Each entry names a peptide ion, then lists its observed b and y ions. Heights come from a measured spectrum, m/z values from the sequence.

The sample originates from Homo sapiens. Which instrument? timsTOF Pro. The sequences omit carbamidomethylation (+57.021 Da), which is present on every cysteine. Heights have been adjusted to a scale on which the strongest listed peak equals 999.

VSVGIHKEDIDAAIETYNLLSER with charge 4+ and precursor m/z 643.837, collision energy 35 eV
(343.1976,322) "b4"
(391.1936,350) "y3"
(504.2776,350) "y4"
(539.7982,104) "b10++"
(593.3406,123) "b6"
(597.3117,350) "b11++"
(617.3617,590) "y5"
(632.8303,436) "b12++"
(654.8433,518) "y11++"
(668.3488,409) "b13++"
(721.4355,322) "b7"
(731.4046,999) "y6"
(789.4121,436) "b15++"
(839.9360,577) "b16++"
(894.4680,213) "y7"
(965.5051,354) "b9"

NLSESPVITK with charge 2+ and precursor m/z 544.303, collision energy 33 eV
(460.3130,798) "y4"
(557.3657,806) "y5"
(644.3978,477) "y6"
(773.4404,861) "y7"
(860.4724,999) "y8"
(973.5565,82) "y9"

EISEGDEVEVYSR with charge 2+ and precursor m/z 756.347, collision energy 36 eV
(262.1510,344) "y2"
(425.2143,285) "y3"
(524.2827,999) "y4"
(653.3253,791) "y5"
(752.3937,78) "y6"
(760.2996,869) "b7"
(881.4363,539) "y7"
(996.4633,337) "y8"
(1053.4847,869) "y9"
(1182.5273,350) "y10"
(1269.5593,143) "y11"

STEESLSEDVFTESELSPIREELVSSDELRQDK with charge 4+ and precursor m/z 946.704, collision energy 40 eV
(447.1722,815) "b4"
(534.2042,754) "b5"
(647.2883,666) "b6"
(659.3835,359) "y5"
(903.4531,999) "y7"
(1001.0160,500) "y17++"
(1077.5171,535) "y9"
(1176.5854,219) "y10"
(1280.6405,639) "y22++"

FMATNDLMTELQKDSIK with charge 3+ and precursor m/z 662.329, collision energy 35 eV
(279.1162,495) "b2"
(350.1533,504) "b3"
(462.2558,437) "y4"
(531.2955,991) "y9++"
(590.3508,621) "y5"
(596.8157,571) "y10++"
(653.3578,932) "y11++"
(680.2708,445) "b6"
(710.8712,848) "y12++"
(718.4094,453) "y6"
(767.8927,999) "y13++"
(818.4166,890) "y14++"
(831.4935,512) "y7"
(853.9351,554) "y15++"
(919.4553,915) "y16++"
(960.5360,630) "y8"
(1061.5837,420) "y9"
(1192.6241,680) "y10"

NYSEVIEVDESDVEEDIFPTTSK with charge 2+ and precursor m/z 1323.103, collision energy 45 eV
(494.1881,649) "b4"
(533.2930,663) "y5"
(593.2566,467) "b5"
(680.3614,350) "y6"
(706.3406,999) "b6"
(835.3832,379) "b7"
(908.4724,510) "y8"
(1166.5576,328) "y10"
(1178.5211,474) "b10"
(1265.5532,445) "b11"
(1479.6486,73) "b13"

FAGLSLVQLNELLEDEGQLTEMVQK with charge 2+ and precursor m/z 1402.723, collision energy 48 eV
(476.2504,922) "b5"
(505.2803,999) "y4"
(589.3344,960) "b6"
(634.3229,743) "y5"
(735.3705,897) "y6"
(848.4546,704) "y7"
(1277.6042,858) "y11"
(1519.7308,115) "y13"
(1527.8417,538) "b14"

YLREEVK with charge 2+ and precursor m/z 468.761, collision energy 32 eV
(246.1812,843) "y2"
(562.2984,601) "b4"
(660.3675,898) "y5"
(691.3409,999) "b5"
(773.4516,226) "y6"
(790.4094,70) "b6"